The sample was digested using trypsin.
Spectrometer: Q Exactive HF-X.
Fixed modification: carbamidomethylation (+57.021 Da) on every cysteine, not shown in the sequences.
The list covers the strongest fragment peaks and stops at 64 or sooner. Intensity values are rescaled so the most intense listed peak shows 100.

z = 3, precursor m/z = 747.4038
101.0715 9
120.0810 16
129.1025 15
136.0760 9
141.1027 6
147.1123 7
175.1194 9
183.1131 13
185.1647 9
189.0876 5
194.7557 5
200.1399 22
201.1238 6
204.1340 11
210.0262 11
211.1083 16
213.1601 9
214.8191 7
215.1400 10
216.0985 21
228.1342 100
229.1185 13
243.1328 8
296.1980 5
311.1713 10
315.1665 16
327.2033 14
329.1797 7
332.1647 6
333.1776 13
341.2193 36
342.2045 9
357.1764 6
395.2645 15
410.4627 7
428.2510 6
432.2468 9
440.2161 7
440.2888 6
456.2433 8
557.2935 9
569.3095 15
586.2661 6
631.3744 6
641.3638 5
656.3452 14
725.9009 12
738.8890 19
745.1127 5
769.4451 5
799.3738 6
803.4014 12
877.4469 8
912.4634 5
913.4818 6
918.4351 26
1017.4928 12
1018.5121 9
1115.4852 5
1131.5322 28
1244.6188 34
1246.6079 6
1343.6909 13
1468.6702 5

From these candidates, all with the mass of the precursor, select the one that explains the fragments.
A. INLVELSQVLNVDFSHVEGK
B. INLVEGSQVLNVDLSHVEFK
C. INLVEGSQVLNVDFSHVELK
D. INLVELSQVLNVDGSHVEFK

INLVELSQVLNVDFSHVEGK, candidate A.

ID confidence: very strong, 99%
Peaks accounted for:
mz,ion
101.0715,imm. Q
120.0810,imm. F
129.1025,y1-H2O
147.1123,y1
183.1131,internal LS-H2O
185.1647,internal LV-CO
200.1399,a2
201.1238,internal LS
204.1340,y2
211.1083,b2-NH3
213.1601,internal LV
215.1400,internal EL-CO
216.0985,internal SQ
228.1342,b2
229.1185,internal VE
243.1328,internal EL
311.1713,internal LSQ-H2O
315.1665,y3-H2O
327.2033,internal NLV
329.1797,internal LSQ
333.1776,y3
341.2193,b3
342.2045,internal LVE
428.2510,internal LSQV
432.2468,y4
440.2888,b4
456.2433,internal NLVE
569.3095,y5
656.3452,y6
769.4451,b7
803.4014,y7
918.4351,y8
1017.4928,y9
1131.5322,y10
1244.6188,y11
1343.6909,y12